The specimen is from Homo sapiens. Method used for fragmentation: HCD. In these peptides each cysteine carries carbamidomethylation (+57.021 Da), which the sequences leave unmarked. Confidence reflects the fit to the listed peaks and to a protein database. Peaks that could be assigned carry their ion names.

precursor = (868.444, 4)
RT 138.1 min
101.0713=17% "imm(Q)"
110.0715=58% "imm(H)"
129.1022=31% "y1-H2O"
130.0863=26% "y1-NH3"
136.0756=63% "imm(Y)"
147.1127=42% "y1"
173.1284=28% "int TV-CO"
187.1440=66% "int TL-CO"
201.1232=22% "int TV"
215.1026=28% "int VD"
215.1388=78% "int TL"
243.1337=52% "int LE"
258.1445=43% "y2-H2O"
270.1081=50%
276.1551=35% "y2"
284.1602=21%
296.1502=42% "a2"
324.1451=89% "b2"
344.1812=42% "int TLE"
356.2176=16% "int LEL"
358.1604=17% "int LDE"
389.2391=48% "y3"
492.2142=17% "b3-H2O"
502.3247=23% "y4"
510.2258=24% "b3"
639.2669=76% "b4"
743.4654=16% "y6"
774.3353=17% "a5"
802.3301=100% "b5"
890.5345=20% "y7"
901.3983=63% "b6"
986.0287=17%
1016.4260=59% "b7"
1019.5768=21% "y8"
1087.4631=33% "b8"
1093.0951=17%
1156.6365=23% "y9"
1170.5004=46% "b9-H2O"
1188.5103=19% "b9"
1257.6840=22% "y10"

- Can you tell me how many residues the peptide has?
  Number of residues: 28.

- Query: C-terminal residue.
  Lysine, i.e. K.

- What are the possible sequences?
  HWWEYVDATVTLELLDELTHEFLQILEK, 99%

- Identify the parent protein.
  Cyclin-T1 (CCNT1, O60563), residues 220 to 247.

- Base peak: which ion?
  The peak at m/z 802.3301 comes from b5, that is, the first 5 residues (HWWEY), charge 1+.

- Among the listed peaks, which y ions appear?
  y1, y2, y3, y4, y6, y7, y8, y9 and y10.